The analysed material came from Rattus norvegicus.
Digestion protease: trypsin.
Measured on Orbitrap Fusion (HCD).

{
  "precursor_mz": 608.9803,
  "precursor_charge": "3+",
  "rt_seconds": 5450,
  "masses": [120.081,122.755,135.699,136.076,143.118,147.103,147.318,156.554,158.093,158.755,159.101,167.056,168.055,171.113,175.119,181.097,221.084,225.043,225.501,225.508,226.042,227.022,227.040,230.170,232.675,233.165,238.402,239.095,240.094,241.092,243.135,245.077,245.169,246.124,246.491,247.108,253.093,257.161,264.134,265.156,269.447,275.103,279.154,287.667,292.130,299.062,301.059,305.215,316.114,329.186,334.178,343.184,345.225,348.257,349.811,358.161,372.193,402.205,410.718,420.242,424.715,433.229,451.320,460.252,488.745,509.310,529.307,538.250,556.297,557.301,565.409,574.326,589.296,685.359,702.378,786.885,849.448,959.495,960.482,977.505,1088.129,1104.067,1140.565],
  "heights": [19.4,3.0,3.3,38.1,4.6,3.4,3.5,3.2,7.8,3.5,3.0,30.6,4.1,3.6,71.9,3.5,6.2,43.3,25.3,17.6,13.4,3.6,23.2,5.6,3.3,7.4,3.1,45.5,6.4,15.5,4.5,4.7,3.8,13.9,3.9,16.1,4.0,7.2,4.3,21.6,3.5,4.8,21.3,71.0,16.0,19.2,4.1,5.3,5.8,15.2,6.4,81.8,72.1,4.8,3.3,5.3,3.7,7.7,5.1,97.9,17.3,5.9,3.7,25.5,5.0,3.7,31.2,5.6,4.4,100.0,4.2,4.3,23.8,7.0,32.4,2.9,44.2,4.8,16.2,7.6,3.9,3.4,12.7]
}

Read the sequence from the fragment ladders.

The precursor, m/z 608.9803 with charge state 3+, has neutral mass 1823.919 Da.

y series, read from the C-terminus, beginning at water plus a proton (19.018):
y1 175.119: +156.101 = R
y3 345.225: +170.106 = possibly A + V, or G + L/I (order not shown)
y4 460.252: +115.027 = D
y5 589.296: +129.044 = E
y6 702.378: +113.082 = L/I
y7 849.448: +147.070 = F
y8 977.505: +128.057 = Q
y9 1140.565: +163.060 = Y
Subtracting the last y ion from MH+: 684.36 = an open gap

Reading the b ions from the N-terminus, with a proton (1.007) as the start:
b1 420.242: +419.235 = D with the terminal +304.21
b2 557.301: +137.059 = H
b3 685.359: +128.058 = Q

Sequence with mass gaps: (+304.21)-DHQYQFLED<170.106>R. I and L are not distinguished.

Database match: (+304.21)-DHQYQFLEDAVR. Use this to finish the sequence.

AV weighs 170.106, for the gap of 170.106.
Total: 1823.913 Da calculated, 1823.919 Da from the precursor.

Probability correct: 0.99
Peak assignments:
m/z 120.081: imm F
m/z 136.076: imm Y
m/z 143.118: internal-AV-CO
m/z 158.093: y1-NH3
m/z 171.113: internal-AV
m/z 175.119: y1
m/z 243.135: internal-LE
m/z 245.077: internal-ED
m/z 257.161: y2-NH3
m/z 264.134: internal-QY-CO
m/z 279.154: b2 2+
m/z 292.130: internal-QY
m/z 305.215: cleaved tag
m/z 316.114: internal-EDA
m/z 334.178: b3-H2O 2+
m/z 343.184: b3 2+
m/z 345.225: y3
m/z 358.161: internal-LED
m/z 420.242: b1
m/z 424.715: b4 2+
m/z 460.252: y4
m/z 488.745: b5 2+
m/z 529.307: a2
m/z 557.301: b2
m/z 589.296: y5
m/z 685.359: b3
m/z 702.378: y6
m/z 849.448: y7
m/z 959.495: y8-H2O
m/z 960.482: y8-NH3
m/z 977.505: y8
m/z 1140.565: y9